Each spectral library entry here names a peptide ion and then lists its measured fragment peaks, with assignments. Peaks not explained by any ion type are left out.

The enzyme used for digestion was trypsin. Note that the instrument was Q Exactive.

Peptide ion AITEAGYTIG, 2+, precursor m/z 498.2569
102.0556 32 imm(E)
136.0758 597 imm(Y)
157.1337 999 a2
185.1285 277 b2
189.1234 263 y2
268.1656 117 b3-H2O
284.1239 77 internal-TEA-H2O
286.1758 75 b3
302.1356 236 internal-TEA
304.1284 137 internal-GYT-H2O
322.1383 141 internal-GYT
326.1725 17 internal-ITE-H2O
344.1837 17 internal-ITE
359.1573 42 internal-TEAG
393.1759 91 internal-AGYT
397.2049 91 b4-H2O
415.2198 62 b4
468.2437 35 b5-H2O
486.2586 23 b5
525.2669 74 b6-H2O
543.2798 39 b6
Probability: 99%

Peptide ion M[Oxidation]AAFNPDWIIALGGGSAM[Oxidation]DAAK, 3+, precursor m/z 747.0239
120.0815 657 imm(F)
129.1026 458 y1-H2O
130.0865 116 y1-NH3
147.1132 320 y1
155.0815 128 b2-CH4SO
157.1341 210 internal-IA-CO
159.0785 64 internal-SA
159.0920 965 imm(W)
171.1131 106 internal-LG
185.1285 190 internal-IA
191.0854 89 a2
199.1806 122 internal-II-CO
200.1402 47 y2-H2O
201.1239 114 y2-NH3
212.1045 59 internal-NP
213.0876 142 internal-PD
218.1500 84 y2
219.0805 273 b2
226.1191 66 b3-CH4SO
227.1752 59 internal-II
228.1340 52 internal-LGG
242.1504 135 internal-ALG
262.1208 140 a3
289.1875 158 y3
290.1172 226 b3
327.1329 35 internal-NPD
334.1045 42 internal-AM[Oxidation]D
399.1672 118 internal-PDW
404.2137 130 y4
437.1865 41 b4
512.2499 66 internal-PDWI
534.1992 44 b5-NH3
551.2335 390 b5
558.2875 37 y6-CH4SO
702.3409 52 y8-CH4SO
709.3161 40 y7
759.3666 229 y9-CH4SO
763.3086 600 b7
766.3346 60 y8
816.3848 734 y10-CH4SO
823.3588 208 y9
880.3832 718 y10
932.3615 41 b8-NH3
949.3931 999 b8
993.4695 159 y11
1045.4426 61 b9-NH3
1062.4801 241 b9
1064.5032 393 y12
1159.5740 93 y13-H2O
Probability: 99%

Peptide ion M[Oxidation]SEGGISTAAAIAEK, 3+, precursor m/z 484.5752
102.0555 70 imm(E)
104.0536 56 imm(M)
129.1027 999 y1-H2O
130.0866 153 y1-NH3
147.1131 256 y1
171.0765 32 b2-CH4SO
235.0748 33 b2
258.1444 54 y2-H2O
276.1554 16 y2
329.1811 67 y3-H2O
347.1937 117 y3
460.1505 22 b5-H2O
460.2782 17 y4
478.1621 24 b5
531.3135 24 y5
602.3497 71 y6
Probability: 99%